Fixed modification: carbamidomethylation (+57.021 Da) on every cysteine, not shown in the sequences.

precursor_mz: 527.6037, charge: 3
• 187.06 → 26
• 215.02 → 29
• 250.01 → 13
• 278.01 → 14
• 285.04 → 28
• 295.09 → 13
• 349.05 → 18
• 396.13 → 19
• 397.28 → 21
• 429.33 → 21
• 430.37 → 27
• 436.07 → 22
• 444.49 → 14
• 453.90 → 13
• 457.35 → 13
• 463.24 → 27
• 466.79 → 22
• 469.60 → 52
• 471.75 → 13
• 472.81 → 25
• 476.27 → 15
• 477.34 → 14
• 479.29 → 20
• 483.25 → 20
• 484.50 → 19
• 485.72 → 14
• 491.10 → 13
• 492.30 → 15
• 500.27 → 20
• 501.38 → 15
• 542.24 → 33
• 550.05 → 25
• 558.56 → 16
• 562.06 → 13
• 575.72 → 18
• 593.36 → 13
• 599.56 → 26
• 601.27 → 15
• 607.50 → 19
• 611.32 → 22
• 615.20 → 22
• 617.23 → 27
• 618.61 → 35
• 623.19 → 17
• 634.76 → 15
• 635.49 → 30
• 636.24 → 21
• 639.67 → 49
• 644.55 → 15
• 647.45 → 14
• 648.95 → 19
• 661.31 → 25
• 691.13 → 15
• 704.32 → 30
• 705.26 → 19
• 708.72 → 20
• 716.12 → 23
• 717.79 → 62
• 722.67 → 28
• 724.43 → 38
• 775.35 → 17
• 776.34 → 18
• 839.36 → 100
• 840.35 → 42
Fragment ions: y7 (839.36), b12^2+ (717.79), y8^2+ (469.60), y7 isotope (840.35), y6 (724.43), b4 (542.24), b2 (285.04), b9^2+ (550.05), y5 (611.32), b7^2+ (429.33), y4 (483.25), y11^2+ (648.95), y3 (396.13), y2 (295.09), b10^2+ or y5-H2O (593.36)
Call: HFEKTVDIKSTFE (prob. 99%)
Mods: none
Formula: C72H109N17O23
Theoretical neutral mass: 1579.7882 Da
Precursor error: +0.7 ppm
Share of listed intensity explained: 34%
Precursor neutral mass: 1579.789 Da

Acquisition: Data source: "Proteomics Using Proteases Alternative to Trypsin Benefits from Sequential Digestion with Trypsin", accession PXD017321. The analysed material came from Schizosaccharomyces pombe OY26. Conditions of this sample: strain: oy26; material: whole cell lysate; extract: in-gel digest with GluC. Proteins were cut into peptides with Glu-C. Acquisition details: instrument LTQ Orbitrap Elite, fragmentation CID. Fragment m/z values are accurate only to about 0.5.